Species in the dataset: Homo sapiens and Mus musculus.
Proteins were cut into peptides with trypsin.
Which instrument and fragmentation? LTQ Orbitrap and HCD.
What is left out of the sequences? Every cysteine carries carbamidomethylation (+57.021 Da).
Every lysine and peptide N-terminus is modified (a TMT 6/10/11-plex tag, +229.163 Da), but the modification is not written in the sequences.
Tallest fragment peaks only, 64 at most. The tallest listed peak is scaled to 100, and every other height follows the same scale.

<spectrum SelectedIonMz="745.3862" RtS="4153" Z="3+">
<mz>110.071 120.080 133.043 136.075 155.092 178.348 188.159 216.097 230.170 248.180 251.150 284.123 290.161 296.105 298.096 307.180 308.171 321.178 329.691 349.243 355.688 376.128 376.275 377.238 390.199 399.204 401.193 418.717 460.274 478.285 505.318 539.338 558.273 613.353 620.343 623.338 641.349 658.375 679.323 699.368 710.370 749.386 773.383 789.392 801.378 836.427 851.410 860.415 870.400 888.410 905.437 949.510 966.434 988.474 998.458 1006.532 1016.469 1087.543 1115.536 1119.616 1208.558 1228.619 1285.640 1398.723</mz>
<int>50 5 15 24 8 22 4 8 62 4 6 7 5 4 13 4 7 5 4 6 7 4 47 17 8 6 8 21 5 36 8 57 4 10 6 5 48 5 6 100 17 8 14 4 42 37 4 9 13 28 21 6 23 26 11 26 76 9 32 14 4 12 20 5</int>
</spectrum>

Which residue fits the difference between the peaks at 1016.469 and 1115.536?
Peak-to-peak difference 99.067; matches valine (V), residue mass 99.068.

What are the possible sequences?
FTYCSQVLGLHCYK (0.99)

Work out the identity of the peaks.
y1: 376.275
y2: 539.338
y3: 699.368
y4: 836.427
y4^2+: 418.717
y5: 949.510
y6: 1006.532
y7: 1119.616
b1: 377.238
b2: 478.285
b3: 641.349
b4: 801.378
b5: 888.410
b6: 1016.469
b7: 1115.536
b8: 1228.619
b9: 1285.640
b10: 1398.723
b2-H2O: 460.274
b3-H2O: 623.338
b5-H2O: 870.400
b6-H2O: 998.458
a1: 349.243
a3: 613.353
a4: 773.383
a5: 860.415
a6: 988.474
a7: 1087.543
internal SQ: 216.097
internal LH: 251.150
internal HC: 298.096
internal GLH: 308.171
internal CSQ: 376.128
Imm-H: 110.071
Imm-F: 120.080
Imm-C(cam): 133.043
Imm-Y: 136.075
intact tag: 230.170

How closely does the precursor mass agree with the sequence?
We calculate m/z 745.3883, so the error is -2.8 ppm.